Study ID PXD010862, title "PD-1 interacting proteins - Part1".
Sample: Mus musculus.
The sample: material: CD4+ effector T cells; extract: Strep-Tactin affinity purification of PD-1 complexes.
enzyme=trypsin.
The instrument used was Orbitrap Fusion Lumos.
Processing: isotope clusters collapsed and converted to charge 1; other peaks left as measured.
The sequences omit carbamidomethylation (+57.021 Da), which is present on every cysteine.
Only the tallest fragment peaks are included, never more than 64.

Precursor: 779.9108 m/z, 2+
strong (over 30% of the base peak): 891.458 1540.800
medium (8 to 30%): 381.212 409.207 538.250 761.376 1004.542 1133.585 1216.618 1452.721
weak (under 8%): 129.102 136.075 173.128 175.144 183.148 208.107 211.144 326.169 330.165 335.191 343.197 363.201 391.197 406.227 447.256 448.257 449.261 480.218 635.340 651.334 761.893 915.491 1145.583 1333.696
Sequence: QPSIELPSMAVASTK
Estimated confidence: highly likely, 90%
Other contenders: none
Mods: none
Chemical formula: C67H115N17O23S
Theoretical neutral mass: 1557.8072 Da
Error: -0.1 ppm
Protein's organism: Mus musculus
Neutral mass: 1557.807 Da
Stretches of unproven order: Q1-P2, S3-I4, P7-V11, S13-K15
What each peak is: 129.102 = y1-H2O, 208.107 = b2-H2O, 330.165 = internal-SIE, 335.191 = y3, 406.227 = y4, 409.207 = b4-NH3, 538.250 = b5-NH3, 651.334 = b6-NH3, 891.458 = y9, 1004.542 = y10, 1133.585 = y11, 1333.696 = y13